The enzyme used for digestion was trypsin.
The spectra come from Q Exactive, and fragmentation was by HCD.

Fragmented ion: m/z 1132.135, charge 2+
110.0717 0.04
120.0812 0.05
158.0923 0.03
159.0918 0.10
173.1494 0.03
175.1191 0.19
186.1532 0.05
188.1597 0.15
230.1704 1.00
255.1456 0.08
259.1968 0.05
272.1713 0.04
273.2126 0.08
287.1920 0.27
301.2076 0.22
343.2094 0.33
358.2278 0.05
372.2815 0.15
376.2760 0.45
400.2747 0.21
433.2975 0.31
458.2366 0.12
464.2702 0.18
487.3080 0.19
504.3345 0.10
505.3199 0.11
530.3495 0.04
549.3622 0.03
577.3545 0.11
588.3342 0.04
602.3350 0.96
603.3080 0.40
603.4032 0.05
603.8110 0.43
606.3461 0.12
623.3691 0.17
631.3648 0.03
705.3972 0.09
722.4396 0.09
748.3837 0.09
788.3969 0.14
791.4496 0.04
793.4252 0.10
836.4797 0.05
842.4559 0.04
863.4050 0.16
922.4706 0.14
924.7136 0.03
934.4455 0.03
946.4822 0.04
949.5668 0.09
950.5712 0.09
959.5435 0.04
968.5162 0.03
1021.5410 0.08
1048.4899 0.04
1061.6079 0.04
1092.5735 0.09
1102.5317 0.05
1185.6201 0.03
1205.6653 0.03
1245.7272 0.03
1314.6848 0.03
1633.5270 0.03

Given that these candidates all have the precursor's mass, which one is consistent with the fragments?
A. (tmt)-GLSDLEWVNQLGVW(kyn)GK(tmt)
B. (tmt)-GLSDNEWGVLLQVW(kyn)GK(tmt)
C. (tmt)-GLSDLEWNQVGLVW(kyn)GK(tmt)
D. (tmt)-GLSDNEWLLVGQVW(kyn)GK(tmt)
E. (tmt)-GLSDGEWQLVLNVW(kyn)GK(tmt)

Option E: (tmt)-GLSDGEWQLVLNVW(kyn)GK(tmt).

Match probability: 0.90
Identified fragments: 159.09 imm W | 230.17 cleaved tag | 259.20 a1 | 287.19 b1 | 372.28 a2 | 376.28 y1 | 400.27 b2 | 433.30 y2 | 487.31 b3 | 602.34 b4 | 606.35 y3-NH3 | 623.37 y3 | 722.44 y4 | 788.40 b6 | 836.48 y5 | 949.57 y6 | 950.57 y6 isotope | 1102.53 b8 | 1314.68 b10